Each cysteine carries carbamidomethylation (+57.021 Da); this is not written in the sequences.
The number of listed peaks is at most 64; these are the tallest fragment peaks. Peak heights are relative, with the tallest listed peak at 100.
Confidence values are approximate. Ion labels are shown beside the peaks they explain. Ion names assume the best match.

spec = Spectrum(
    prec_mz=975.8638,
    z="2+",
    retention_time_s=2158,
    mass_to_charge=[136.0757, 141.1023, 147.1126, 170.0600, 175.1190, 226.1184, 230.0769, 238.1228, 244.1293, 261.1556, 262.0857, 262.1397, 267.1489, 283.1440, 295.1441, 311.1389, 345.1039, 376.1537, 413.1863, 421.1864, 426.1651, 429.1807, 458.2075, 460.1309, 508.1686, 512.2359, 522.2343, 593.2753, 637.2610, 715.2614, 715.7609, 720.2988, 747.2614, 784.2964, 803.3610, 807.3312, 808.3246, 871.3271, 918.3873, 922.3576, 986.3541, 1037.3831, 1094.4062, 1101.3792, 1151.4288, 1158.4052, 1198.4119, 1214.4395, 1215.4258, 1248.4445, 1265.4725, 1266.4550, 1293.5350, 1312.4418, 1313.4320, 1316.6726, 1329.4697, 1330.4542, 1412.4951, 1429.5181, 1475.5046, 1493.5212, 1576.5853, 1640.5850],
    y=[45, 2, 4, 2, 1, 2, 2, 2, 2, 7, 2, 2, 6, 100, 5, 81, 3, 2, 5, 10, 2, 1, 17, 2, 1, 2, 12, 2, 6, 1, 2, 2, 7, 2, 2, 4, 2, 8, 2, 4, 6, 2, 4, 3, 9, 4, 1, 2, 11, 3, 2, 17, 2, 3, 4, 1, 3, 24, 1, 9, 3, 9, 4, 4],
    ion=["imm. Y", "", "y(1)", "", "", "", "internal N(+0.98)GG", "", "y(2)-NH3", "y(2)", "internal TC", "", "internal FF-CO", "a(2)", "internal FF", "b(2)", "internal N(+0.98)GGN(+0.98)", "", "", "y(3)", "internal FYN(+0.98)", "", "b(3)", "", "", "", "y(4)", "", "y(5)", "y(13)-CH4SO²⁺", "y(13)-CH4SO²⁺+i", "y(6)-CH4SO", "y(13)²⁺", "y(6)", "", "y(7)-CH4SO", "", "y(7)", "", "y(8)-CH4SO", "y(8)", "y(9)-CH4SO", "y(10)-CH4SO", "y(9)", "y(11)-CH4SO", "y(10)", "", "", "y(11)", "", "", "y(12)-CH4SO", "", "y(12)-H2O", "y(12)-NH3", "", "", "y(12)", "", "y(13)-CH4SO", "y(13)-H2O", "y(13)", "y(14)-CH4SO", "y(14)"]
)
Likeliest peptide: YFFYN(+0.98)GGN(+0.98)DSM(+15.99)DTCNK
P(correct): 99%
Runners-up: nothing close
PTMs: deamidation on N5, deamidation on N8 and oxidation on M11
Calculated mass: 1949.7084 Da
Precursor mass error: +2.4 ppm
Bonds covered: 14 of 15
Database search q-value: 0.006

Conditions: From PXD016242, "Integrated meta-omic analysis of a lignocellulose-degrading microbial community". Experimental condition: organism: SEM1b microbial consortium (Ruminiclostridium thermocellum, Coprothermobacter proteolyticus, Methanothermobacter thermautotrophicus and others); material: cells from culture; medium: spruce cellulose medium; time: 23 h. Proteolysis was carried out with trypsin. Data were collected with HCD fragmentation on Q Exactive.